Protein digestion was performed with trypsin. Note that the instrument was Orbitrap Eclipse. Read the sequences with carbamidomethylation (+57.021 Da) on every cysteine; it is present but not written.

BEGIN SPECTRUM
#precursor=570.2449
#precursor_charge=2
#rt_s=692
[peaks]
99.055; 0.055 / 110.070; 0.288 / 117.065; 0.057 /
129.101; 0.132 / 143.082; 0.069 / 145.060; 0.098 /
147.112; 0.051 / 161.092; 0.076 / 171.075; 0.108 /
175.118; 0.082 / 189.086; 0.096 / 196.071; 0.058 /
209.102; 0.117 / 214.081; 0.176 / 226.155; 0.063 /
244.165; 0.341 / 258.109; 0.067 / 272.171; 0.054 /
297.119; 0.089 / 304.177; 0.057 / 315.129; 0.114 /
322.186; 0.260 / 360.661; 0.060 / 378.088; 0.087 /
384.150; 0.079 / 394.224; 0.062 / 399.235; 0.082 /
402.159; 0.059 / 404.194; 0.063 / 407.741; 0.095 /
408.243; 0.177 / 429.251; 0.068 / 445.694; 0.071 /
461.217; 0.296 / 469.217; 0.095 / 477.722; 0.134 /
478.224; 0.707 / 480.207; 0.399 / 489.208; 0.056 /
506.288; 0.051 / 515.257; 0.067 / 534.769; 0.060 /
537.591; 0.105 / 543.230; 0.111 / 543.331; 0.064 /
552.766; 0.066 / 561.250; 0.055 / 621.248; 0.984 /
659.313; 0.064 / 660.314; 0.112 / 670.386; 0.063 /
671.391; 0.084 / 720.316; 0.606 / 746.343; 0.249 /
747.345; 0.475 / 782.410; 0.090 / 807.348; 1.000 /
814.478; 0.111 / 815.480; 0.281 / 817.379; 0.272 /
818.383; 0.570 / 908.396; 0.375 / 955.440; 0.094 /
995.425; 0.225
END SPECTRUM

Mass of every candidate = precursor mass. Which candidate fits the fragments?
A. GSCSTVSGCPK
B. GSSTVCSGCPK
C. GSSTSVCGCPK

Answer: C
Compare the matched b and y ions: 6 for A, 8 for B and 11 for C.

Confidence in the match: secure, 99%
Identified fragments:
mz,ion
147.112,y1+ +K
244.165,y2+ +P
404.194,y3+ +C
461.217,y4+ +G
621.248,y5+ +C
720.316,y6+ +V
360.661,y6++
807.348,y7+ +S
908.396,y8+ +T
995.425,y9+ +S
145.060,b2+ +GS
129.101,y1-H2O+
226.155,y2-H2O+
445.694,y8-H2O++
489.208,y9-H2O++
214.081,b3-H2O+
315.129,b4-H2O+
402.159,b5-H2O+
117.065,a2+
161.092,int. ST-CO
171.075,int. ST-H2O
189.086,int. ST
378.088,int. CGC
Probably co-isolated: ALHASGSPGGER [z=2] - y1+ 175.118, b3+ 322.186, y5+ 515.257, y7+ 659.313, y8+ 746.343, y9+ 817.379